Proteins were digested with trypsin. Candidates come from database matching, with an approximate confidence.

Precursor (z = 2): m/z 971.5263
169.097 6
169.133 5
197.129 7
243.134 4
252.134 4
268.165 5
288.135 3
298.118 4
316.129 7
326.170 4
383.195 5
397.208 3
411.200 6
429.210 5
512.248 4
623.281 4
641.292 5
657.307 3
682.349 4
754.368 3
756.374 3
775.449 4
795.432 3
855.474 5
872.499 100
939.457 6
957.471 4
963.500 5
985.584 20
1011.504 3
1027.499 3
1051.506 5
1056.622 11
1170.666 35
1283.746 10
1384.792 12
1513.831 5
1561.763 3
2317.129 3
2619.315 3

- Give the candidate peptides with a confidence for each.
    EWLETINALPPNLIYR (confidence 99%)

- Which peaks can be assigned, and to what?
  {"243.13": "internal LE", "288.14": "a2", "298.12": "b2-H2O", "316.13": "b2", "411.20": "b3-H2O", "429.21": "b3", "641.29": "b5-H2O", "754.37": "b6-H2O", "775.45": "y6", "855.47": "y7-NH3", "872.50": "y7", "939.46": "b8-H2O", "957.47": "b8", "985.58": "y8", "1056.62": "y9", "1170.67": "y10", "1283.75": "y11", "1384.79": "y12", "1513.83": "y13"}

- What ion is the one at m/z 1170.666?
  m/z 1170.666 is due to y10, that is, the last 10 residues (NALPPNLIYR), charge 1+.

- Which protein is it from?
  5'-nucleotidase (SMACR_07294, A0A8S8ZNS7), residues 185 to 200.

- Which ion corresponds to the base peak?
  Identity of m/z 872.499: y7 - the last 7 residues (PPNLIYR), charge 1+.

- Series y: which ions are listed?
  y6, y7, y8, y9, y10, y11, y12 and y13.